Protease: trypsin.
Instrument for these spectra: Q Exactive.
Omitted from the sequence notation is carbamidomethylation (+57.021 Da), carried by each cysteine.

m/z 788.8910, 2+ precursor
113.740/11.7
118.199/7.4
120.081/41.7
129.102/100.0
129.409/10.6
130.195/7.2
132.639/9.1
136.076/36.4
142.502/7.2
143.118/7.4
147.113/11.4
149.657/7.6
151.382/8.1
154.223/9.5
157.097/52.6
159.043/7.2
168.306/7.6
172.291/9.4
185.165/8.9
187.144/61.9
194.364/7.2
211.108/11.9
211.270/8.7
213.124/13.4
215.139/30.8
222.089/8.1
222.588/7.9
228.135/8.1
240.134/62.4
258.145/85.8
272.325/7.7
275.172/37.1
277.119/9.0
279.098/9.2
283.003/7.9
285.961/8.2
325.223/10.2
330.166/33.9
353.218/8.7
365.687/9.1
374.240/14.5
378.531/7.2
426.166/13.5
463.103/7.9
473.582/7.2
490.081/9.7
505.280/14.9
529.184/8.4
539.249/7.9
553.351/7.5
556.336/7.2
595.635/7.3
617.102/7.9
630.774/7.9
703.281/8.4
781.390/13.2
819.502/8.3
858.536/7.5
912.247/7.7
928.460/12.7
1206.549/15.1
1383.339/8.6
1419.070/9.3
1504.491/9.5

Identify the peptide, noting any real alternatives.
GVTLDYFFEMVQK, probability 99%

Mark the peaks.
147.113: y1 | 275.172: y2 | 374.240: y3 | 505.280: y4 | 781.390: y6 | 928.460: y7 | 1206.549: y9 | 157.097: b2 | 258.145: b3 | 240.134: b3-H2O | 353.218: b4-H2O | 129.102: a2 | 187.144: int. TL-CO | 215.139: int. TL | 228.135: int. VQ | 277.119: int. FE | 279.098: int. DY | 330.166: int. TLD | 426.166: int. DYF | 539.249: int. LDYF | 120.081: immonium F | 136.076: immonium Y

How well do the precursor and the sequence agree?
The mass error is +2.0 ppm, as the calculated m/z is 788.8894.

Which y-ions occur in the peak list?
y1, y2, y3, y4, y6, y7 and y9.

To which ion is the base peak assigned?
What appears at m/z 129.102 is a2, namely the first 2 residues (GV), charge 1+, minus CO.